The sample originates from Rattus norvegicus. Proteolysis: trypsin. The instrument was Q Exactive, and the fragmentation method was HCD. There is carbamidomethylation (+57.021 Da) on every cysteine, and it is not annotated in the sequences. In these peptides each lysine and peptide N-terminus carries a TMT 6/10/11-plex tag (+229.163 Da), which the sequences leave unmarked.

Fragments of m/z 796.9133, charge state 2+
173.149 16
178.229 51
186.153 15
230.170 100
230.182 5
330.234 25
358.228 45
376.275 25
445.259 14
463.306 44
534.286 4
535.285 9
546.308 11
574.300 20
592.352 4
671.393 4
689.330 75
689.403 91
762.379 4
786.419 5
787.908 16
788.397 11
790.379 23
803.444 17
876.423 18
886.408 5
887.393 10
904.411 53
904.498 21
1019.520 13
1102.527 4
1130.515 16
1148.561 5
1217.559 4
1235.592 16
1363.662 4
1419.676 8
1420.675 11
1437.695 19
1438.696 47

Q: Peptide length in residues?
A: Its length is 10 residues.

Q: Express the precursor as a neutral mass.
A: (m/z − 1.00728) × 2 = 1591.812 Da.

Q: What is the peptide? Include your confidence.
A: QSEDTNPESK (0.99)

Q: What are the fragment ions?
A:
- 230.17: cleaved tag
- 330.23: a1
- 358.23: b1
- 376.28: y1
- 445.26: b2
- 463.31: y2
- 546.31: a3
- 574.30: b3
- 592.35: y3
- 671.39: y4-H2O
- 689.33: b4
- 689.40: y4
- 762.38: a5
- 786.42: y5-NH3
- 787.91: p-H2O(2+)
- 788.40: p-NH3(2+)
- 790.38: b5
- 803.44: y5
- 886.41: b6-H2O
- 887.39: b6-NH3
- 904.50: y6
- 1019.52: y7
- 1102.53: a8
- 1130.52: b8
- 1148.56: y8
- 1235.59: y9

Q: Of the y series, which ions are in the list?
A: y1, y2, y3, y4, y5, y6, y7, y8 and y9.

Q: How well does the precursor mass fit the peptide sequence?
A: Calculation gives m/z 796.9120, hence an error of +1.6 ppm.

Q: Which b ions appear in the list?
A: b1, b2, b3, b4, b5 and b8.